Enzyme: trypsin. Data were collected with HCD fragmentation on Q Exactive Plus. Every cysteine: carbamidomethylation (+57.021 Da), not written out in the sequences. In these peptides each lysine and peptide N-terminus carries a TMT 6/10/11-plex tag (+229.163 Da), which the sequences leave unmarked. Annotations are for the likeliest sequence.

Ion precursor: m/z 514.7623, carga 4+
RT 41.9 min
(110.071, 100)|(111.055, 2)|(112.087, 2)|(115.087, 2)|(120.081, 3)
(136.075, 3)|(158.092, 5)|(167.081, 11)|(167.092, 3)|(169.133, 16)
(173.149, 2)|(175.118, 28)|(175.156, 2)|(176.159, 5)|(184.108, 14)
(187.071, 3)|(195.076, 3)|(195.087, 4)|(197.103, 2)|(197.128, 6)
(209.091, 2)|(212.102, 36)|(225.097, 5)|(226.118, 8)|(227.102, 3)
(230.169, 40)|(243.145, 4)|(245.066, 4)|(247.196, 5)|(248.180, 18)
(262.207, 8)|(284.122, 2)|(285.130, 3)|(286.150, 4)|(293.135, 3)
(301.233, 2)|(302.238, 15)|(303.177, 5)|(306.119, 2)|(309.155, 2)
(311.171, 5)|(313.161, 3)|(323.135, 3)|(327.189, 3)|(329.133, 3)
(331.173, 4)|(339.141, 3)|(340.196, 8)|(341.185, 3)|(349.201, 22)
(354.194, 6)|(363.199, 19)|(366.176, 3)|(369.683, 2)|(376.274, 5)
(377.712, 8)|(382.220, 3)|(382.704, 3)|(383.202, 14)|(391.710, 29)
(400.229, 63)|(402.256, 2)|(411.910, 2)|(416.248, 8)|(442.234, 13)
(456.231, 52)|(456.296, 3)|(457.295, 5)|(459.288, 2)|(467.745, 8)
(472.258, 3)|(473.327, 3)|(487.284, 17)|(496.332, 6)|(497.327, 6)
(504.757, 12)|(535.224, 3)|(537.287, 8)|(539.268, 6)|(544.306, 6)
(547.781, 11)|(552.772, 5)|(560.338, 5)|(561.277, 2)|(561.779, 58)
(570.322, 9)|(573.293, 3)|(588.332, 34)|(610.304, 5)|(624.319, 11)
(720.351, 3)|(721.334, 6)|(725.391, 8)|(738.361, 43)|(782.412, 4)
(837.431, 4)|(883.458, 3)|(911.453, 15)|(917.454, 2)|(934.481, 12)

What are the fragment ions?
175.118 y1 +R
303.177 y2 +Q
400.229 y3 +P
537.287 y4 +H
624.319 y5 +S
738.361 y6 +N
369.683 y6 2+
837.431 y7 +V
934.481 y8 +P
467.745 y8 2+
573.293 y10 2+ +PN
416.248 b1 +W
487.284 b2 +A
588.332 b3 +T
725.391 b4 +H
363.199 b4 2+
782.412 b5 +G
391.710 b5 2+
911.453 b6 +E
456.231 b6 2+
504.757 b7 2+ +P
561.779 b8 2+ +N
610.304 b9 2+ +P
158.092 y1-NH3
286.150 y2-NH3
382.220 y3-H2O
383.202 y3-NH3
720.351 y6-H2O
721.334 y6-NH3
917.454 y8-NH3
570.322 b3-H2O
354.194 b4-H2O 2+
382.704 b5-H2O 2+
552.772 b8-H2O 2+
459.288 a2
560.338 a3
883.458 a6
167.092 HG-CO internal
169.133 PV-CO internal
184.108 PN-CO internal
187.071 GE internal
195.087 HG internal
197.103 SH-CO internal
197.128 PV internal
209.091 EP-H2O internal
212.102 PN internal
225.097 SH internal
226.118 PQ internal
227.102 EP internal
284.122 GEP internal
309.155 PNP internal
311.171 NPV internal
339.141 NSH internal
110.071 immonium H
112.087 immonium R-NH3
230.169 tag ion

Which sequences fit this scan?
WATHGEPNPVNSHPQR, confident

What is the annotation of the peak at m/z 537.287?
m/z: 537.287 | Ion: y4 | Description: the last 4 residues (HPQR), charge 1+

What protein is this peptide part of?
Glutamine--fructose-6-phosphate aminotransferase [isomerizing] 1 (Gfpt1, P47856), residues 96 to 111.